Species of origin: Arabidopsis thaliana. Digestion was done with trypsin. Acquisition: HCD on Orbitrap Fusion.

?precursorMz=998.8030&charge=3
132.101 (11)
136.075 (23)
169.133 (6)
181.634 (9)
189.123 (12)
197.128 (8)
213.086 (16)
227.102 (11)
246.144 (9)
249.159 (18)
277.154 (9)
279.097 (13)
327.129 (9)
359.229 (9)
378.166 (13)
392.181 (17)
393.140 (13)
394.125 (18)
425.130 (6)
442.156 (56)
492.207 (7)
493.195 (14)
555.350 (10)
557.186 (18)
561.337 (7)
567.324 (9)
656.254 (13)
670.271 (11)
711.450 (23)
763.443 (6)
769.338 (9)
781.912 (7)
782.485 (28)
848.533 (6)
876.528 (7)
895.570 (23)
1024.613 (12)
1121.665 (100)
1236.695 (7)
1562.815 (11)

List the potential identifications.
IYDYDVYNDVGDPDNDPELARPVIGGL - confident, 99%

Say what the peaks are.
y1+ 132.101, y2+ 189.123, y3+ 246.144, y4+ 359.229, y6+ 555.350, y7+ 711.450, y8+ 782.485, y9+ 895.570, y10+ 1024.613, y11+ 1121.665, y11++ 561.337, y12+ 1236.695, y15+ 1562.815, y15++ 781.912, b2+ 277.154, b3+ 392.181, b5+ 670.271, b6+ 769.338, a2+ 249.159, internal PV-CO 169.133, internal PV 197.128, internal DP 213.086, internal PE 227.102, internal YD 279.097, internal PDN 327.129, internal YDV 378.166, internal YND 393.140, internal DYD 394.125, internal DPDN 442.156, internal DVYN 492.207, internal DYDV 493.195, internal YDYD 557.186, internal PELAR 567.324, Imm-Y 136.075

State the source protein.
Lipoxygenase 2, chloroplastic (LOX2, P38418), residues 240 to 266 (shared; other genes: 2).

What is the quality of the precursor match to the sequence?
theoretical_mz=998.8050; error=-2.0 ppm.